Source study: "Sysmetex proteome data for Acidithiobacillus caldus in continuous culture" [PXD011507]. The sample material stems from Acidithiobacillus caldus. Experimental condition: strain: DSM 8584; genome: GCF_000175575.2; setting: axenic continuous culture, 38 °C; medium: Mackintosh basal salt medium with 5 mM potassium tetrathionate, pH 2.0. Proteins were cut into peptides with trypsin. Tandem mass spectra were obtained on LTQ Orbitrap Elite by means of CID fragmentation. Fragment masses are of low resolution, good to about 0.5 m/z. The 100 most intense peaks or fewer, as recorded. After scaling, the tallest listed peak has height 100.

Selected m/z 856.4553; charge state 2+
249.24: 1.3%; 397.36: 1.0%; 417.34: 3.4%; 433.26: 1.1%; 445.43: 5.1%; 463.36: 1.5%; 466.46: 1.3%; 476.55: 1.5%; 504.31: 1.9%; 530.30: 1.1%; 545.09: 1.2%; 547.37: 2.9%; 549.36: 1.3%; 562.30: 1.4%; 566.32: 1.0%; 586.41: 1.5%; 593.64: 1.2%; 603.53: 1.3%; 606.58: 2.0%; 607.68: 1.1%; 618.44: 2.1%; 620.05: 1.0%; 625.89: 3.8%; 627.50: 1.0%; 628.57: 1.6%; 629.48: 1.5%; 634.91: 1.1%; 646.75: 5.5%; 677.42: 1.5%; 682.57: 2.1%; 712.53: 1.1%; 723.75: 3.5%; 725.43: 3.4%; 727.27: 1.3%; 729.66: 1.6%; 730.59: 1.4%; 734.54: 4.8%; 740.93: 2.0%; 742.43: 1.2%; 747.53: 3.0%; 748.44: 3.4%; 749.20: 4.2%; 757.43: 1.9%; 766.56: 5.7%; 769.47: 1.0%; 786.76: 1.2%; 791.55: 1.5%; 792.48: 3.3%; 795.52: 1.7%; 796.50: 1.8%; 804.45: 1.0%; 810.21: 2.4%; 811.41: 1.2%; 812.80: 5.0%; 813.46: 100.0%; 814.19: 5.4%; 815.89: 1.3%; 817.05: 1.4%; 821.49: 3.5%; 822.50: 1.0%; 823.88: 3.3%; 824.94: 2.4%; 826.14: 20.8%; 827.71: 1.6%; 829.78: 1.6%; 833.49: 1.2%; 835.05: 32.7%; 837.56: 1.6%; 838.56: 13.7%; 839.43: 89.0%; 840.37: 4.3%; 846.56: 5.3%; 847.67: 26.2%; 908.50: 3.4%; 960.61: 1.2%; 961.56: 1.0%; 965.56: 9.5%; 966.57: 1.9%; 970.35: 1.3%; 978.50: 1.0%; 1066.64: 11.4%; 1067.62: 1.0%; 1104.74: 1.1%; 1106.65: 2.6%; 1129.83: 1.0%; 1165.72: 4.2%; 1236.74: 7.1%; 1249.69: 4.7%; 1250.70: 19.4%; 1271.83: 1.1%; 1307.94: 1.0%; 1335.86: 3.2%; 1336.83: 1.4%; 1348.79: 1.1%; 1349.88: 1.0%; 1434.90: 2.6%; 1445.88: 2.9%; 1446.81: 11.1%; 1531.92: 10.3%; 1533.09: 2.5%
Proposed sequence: [+43.0058]-HPVVAVTGSSGAGTTTVK, 0.90
Mods: carbamylation on the N-terminus | Chemical formula: C72H122N22O26 | Calculated monoisotopic mass: 1710.8901 Da | Mass error: +3.5 ppm | Intensity explained: 20% | Bonds covered: 10 of 17 | From protein: Phosphoribulokinase (BAE27_08340, A0A1E7YM60) | Position in protein: 5-22 | Taxon: Acidithiobacillus caldus | Neutral mass: 1710.896 Da | Stretches of unproven order: V4-A5, G11-A12, G13-K18
Peak labels: b5 (547.37); y6 (606.58); y6 isotope (607.68); a6 (618.44); y8 (734.54); b7 (747.53); y17++ (766.56); y9 (821.49); y9 isotope (822.50); precursor-H2O++ (847.67); y10 (908.50); y11 (965.56); y11 isotope (966.57); y12 (1066.64); y12 isotope (1067.62); b12 (1106.65); y13 (1165.72); y15 (1335.86); y15 isotope (1336.83); y16 (1434.90); y17 (1531.92); y17 isotope (1533.09)